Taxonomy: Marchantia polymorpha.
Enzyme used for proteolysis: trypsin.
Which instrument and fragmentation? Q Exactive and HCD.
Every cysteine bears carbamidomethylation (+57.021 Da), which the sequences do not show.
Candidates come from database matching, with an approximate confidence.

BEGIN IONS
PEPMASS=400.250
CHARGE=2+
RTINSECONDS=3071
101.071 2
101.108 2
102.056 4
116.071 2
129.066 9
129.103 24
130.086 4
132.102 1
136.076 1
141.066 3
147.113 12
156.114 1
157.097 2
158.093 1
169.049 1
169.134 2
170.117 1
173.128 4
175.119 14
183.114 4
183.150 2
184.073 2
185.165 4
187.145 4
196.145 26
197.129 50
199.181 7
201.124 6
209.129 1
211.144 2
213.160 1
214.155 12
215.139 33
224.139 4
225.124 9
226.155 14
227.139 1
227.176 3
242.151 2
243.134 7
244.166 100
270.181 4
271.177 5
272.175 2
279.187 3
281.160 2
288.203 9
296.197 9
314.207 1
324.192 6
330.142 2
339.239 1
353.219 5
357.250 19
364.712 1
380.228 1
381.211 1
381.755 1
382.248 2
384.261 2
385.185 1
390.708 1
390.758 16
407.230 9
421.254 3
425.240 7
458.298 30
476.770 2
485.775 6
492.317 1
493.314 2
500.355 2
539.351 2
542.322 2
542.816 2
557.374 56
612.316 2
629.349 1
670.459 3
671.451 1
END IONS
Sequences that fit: {"ELVTLPK": "confident"}
Formula: C37H66N8O11
Theoretical neutral mass: 798.4851 Da
Share of listed intensity explained: 50%
Backbone bonds with an ion: 5 of 6
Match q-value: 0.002
From protein: Arogenate dehydratase (AXG93_4010s1270, A0A176VH86)
Protein positions: 114-120
Organism: Marchantia polymorpha
Order taken from the database: E1-L2
Matched peaks:
101.108  imm. K
102.056  a1
129.103  y1-18
130.086  y1-17
147.113  y1
173.128  int VT-28
183.114  int VT-18
183.150  int LP-28
185.165  int LV-28
201.124  int VT
211.144  int LP
213.160  int LV
215.139  a2
225.124  b2-18
226.155  y2-18
227.139  y2-17
243.134  b2
244.166  y2
270.181  y5-18(2+)
279.187  y5(2+)
314.207  a3
324.192  b3-18
339.239  y3-18
357.250  y3
425.240  b4-18
458.298  y4
539.351  y5-18